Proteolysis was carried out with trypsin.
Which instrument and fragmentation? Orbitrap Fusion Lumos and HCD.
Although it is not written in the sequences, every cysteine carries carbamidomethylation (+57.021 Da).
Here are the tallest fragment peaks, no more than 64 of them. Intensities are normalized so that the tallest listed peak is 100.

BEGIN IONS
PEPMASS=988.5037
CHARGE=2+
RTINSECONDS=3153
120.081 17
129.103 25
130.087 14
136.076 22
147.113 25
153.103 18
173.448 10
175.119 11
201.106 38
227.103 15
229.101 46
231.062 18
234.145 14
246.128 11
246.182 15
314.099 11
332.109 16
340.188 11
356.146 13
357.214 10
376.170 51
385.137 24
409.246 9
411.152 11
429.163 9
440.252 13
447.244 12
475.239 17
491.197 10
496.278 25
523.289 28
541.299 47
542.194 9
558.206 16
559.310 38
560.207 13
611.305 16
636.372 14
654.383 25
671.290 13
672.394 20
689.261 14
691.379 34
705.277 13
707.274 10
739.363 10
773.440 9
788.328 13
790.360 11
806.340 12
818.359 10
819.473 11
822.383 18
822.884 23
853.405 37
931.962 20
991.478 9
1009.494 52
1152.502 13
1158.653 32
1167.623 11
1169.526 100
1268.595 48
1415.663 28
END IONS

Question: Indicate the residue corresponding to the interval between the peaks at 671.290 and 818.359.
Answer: Difference 147.069, in line with phenylalanine (F) (residue mass 147.068).

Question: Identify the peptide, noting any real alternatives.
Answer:
* IPEESDFPEIKPNFVSK (prob. 99%)

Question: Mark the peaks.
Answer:
120.08	F immonium
129.10	y1-H2O
130.09	y1-NH3
147.11	y1
234.15	y2
340.19	b3
671.29	b6
691.38	y6
790.36	a7
818.36	b7
819.47	y7
931.96	y16^2
1158.65	y10
Probably co-isolated: DDTPMFVCGVNQDSYVK, 2+, precursor 987.93. Ions: b2 231.06, y2 246.18, b3 332.11, y3 409.25, b4 429.16, y4 496.28, b5 560.21, y5 611.31, b6 707.27, y6 739.36, b7 806.34, y7 853.41, y9 1009.49, y10 1169.53, y11 1268.60, y12 1415.66